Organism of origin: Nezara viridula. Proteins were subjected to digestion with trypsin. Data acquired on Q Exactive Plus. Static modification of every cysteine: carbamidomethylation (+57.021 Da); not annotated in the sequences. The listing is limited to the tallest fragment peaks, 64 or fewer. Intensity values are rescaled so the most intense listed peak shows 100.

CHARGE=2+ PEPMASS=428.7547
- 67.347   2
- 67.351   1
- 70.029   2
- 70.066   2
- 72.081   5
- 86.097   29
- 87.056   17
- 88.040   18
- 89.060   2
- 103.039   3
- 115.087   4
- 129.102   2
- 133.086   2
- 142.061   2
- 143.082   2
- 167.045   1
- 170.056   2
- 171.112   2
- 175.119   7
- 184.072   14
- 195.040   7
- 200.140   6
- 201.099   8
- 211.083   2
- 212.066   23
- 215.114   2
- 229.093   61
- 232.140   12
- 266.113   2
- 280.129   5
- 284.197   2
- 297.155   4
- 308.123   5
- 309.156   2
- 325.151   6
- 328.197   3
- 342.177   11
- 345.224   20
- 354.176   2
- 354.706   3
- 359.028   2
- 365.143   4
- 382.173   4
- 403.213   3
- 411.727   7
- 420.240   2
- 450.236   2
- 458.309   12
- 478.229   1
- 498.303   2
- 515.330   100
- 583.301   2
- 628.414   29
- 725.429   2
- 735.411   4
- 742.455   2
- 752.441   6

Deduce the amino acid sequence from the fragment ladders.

A neutral mass of 855.495 Da follows from the precursor at m/z 428.7547 with charge 2+.

y series (read from the C-terminus; start 19.018, water plus a proton):
y1 175.119: +156.101 = R
y2 232.140: +57.021 = G
y3 345.224: +113.084 = L/I
y4 458.309: +113.085 = L/I
y5 515.330: +57.021 = G
y6 628.414: +113.084 = L/I
y7 742.455: +114.041 = N
The whole peptide (MH+) lies 114.05 above the last y ion, matching N

b series from the N-terminal end, starting value H+ (1.007):
b2 229.093: +228.086 = a gap that fits M + P, or N + N (order open)
b3 342.177: +113.084 = L/I

The peptide comes out as NNIGLLGR, calculated mass 855.493 Da. Note that the steps do not separate L from I.

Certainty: 0.99
Peak assignments: 86.10 = imm L/I, 87.06 = a1, 171.11 = int. IG, 175.12 = y1, 201.10 = a2, 211.08 = b2-H2O, 212.07 = b2-NH3, 215.11 = y2-NH3, 229.09 = b2, 232.14 = y2, 284.20 = int. IGL, 325.15 = b3-NH3, 328.20 = y3-NH3, 342.18 = b3, 345.22 = y3, 382.17 = b4-NH3, 420.24 = prec-NH3 2+, 458.31 = y4, 498.30 = y5-NH3, 515.33 = y5, 628.41 = y6, 725.43 = y7-NH3, 742.46 = y7